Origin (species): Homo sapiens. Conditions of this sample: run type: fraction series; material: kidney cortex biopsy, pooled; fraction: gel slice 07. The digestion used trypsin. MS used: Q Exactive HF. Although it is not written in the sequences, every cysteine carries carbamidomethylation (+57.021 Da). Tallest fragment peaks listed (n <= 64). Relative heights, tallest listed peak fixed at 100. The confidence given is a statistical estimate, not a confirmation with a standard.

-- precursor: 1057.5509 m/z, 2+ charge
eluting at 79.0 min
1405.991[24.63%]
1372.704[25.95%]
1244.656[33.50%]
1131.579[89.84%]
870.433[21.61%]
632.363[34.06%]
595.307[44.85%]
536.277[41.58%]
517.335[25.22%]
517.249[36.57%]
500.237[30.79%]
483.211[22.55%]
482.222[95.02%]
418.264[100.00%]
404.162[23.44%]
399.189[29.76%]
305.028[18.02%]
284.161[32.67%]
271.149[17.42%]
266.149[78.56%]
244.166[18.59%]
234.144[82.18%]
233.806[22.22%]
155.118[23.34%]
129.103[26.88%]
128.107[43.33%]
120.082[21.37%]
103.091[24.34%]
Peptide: [Acetyl]-LQDTLEQIEEQLDVALSK - fairly confident
Modifications: acetylation on the N-terminus | Molecular formula: C91H152N22O35 | Monoisotopic mass: 2113.0790 Da | Error: +3.9 ppm | Intensity explained: 73% | Cleavages seen: 9 of 17 | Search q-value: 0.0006 | Protein match: Syndetin (VPS50, Q96JG6) | Protein positions: 226-243 | Precursor neutral mass: 2113.087 Da | Residues the ladder does not order: L1-Q2, L5-Q7, E9-L12, A15-L16, S17-K18
Fragment annotation: {"a1": 128.107, "y1-H2O": 129.103, "y2": 234.144, "b2-H2O": 266.149, "b2": 284.161, "b3": 399.189, "y4": 418.264, "b4-H2O": 482.222, "b4-NH3": 483.211, "b4": 500.237, "y5": 517.335, "b5-H2O": 595.307, "y6": 632.363, "b7": 870.433, "y10": 1131.579, "y11": 1244.656}